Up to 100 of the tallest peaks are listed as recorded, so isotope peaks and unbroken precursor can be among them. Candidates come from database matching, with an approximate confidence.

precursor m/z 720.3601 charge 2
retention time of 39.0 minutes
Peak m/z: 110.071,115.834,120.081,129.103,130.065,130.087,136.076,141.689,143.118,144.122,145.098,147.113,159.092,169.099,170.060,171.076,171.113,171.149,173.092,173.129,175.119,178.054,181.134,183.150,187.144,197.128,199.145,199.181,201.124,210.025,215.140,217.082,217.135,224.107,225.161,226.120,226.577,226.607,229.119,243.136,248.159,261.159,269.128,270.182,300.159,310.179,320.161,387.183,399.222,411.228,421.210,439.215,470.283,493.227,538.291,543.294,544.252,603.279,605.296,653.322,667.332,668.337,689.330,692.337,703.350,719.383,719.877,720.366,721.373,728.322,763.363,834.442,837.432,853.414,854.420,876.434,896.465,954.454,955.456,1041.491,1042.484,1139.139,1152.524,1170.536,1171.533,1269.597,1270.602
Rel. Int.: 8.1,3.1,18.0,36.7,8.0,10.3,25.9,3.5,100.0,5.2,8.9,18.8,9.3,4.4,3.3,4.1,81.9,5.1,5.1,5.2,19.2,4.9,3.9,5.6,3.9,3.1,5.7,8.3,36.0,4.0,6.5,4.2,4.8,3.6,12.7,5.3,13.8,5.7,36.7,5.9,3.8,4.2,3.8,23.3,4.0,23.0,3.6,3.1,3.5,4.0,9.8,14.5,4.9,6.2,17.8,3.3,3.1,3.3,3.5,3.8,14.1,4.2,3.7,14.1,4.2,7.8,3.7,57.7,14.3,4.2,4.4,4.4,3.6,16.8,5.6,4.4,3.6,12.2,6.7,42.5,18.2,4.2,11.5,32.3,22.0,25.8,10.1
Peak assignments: 147.113 -> y1 +K | 310.179 -> y2 +Y | 439.215 -> y3 +E | 538.291 -> y4 +V | 667.332 -> y5 +E | 853.414 -> y6 +W | 954.454 -> y7 +T | 1041.491 -> y8 +S | 1170.536 -> y9 +E | 1269.597 -> y10 +V | 171.113 -> b2 +AV | 270.182 -> b3 +V | 399.222 -> b4 +E | 129.103 -> y1-H2O | 130.087 -> y1-NH3 | 421.210 -> y3-H2O | 1152.524 -> y9-H2O | 143.118 -> a2 | 171.149 -> int(VV-CO) | 199.145 -> int(VV) | 201.124 -> int(VE-CO) | 217.082 -> int(ES) | 229.119 -> int(VE) | 136.076 -> imm(Y) | 159.092 -> imm(W) | 144.122 -> a2 13C | 668.337 -> y5 13C | 854.420 -> y6 13C | 955.456 -> y7 13C | 1171.533 -> y9 13C | 1270.602 -> y10 13C
Top hit: AVVESTWEVEYK - almost certain, 99%
Modified residues: none
Formula: C66H98N14O22
Theoretical neutral mass: 1438.6980 Da
Intensity explained: 63%
Backbone bonds with an ion: 10 of 11
Observed mass: 1438.706 Da
Order not shown by the fragments: A1-V2

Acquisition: The analysed material came from Arabidopsis thaliana. Sample conditions: strain: Col-0; genotype: wild type; treatment: 15N metabolic labelling. The protease here was trypsin. Mass spectrometer Orbitrap Exploris 240, fragmentation HCD.